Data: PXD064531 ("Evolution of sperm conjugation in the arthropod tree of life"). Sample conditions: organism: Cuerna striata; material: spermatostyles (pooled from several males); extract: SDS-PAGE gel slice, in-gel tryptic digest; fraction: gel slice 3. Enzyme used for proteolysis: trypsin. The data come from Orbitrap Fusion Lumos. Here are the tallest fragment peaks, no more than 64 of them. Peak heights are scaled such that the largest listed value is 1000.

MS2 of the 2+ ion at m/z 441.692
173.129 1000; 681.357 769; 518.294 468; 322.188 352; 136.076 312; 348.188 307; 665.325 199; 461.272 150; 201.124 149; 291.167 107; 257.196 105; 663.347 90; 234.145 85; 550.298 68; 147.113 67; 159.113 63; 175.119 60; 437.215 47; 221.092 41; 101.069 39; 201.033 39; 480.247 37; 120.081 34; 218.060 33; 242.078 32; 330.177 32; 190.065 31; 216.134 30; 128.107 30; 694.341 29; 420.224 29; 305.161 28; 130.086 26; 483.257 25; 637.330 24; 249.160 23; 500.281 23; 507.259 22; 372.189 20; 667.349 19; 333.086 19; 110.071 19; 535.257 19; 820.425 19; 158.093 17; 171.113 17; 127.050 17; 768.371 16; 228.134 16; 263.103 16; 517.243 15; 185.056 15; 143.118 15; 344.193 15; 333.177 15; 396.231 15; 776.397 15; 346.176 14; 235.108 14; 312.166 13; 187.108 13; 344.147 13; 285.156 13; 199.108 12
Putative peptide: GC[Carbamidomethyl]DLDFR (very strong, 99%)
Elemental formula: C36H55N11O13S
Monoisotopic mass: 881.3702 Da
Share of listed intensity explained: 16%
Bonds covered: 5 of 6
Neutral mass: 881.369 Da
Stretches of unproven order: G1-C2
Fragment matches:
120.08	immonium F
158.09	y1-NH3
175.12	y1
190.07	a2
218.06	b2
305.16	y2-NH3
322.19	y2
333.09	b3
437.22	y3
550.30	y4
665.33	y5
Likely also present: SLYGLGGSK, 2+, precursor 441.24. Ions: y1 147.11, b2 201.12, y2 234.15, y3 291.17, y4 348.19, y5 461.27, y6 518.29, y7 681.36